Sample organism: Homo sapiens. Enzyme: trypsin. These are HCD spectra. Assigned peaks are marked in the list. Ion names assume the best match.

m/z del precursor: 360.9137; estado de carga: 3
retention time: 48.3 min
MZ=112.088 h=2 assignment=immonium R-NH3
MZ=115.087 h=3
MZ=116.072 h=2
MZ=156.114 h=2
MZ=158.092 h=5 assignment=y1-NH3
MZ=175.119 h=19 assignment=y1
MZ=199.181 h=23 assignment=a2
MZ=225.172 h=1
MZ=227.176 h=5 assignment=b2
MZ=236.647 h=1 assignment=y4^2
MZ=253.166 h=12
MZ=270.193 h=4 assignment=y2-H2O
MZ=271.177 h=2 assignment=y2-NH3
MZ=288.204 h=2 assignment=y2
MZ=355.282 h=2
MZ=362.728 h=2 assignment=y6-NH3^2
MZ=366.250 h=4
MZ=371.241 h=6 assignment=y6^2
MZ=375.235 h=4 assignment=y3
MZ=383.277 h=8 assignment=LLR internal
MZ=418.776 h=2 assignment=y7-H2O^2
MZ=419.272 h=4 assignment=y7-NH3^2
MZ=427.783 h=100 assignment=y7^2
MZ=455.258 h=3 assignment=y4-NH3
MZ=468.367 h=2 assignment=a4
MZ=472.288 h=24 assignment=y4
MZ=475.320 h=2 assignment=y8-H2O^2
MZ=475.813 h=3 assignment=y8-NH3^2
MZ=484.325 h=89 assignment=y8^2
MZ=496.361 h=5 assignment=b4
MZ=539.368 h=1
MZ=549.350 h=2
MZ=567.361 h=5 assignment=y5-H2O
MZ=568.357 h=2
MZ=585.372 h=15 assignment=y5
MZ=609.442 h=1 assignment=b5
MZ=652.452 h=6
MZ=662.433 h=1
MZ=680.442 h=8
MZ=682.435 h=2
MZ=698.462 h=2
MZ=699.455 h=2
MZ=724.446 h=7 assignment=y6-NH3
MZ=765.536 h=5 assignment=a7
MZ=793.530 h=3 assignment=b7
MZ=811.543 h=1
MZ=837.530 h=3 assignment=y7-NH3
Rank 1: LLLRLPSLR - 0.99
PTMs: none; Formula: C50H93N15O11; Theoretical neutral mass: 1079.7179 Da; Error: +1.3 ppm; Intensity explained: 87%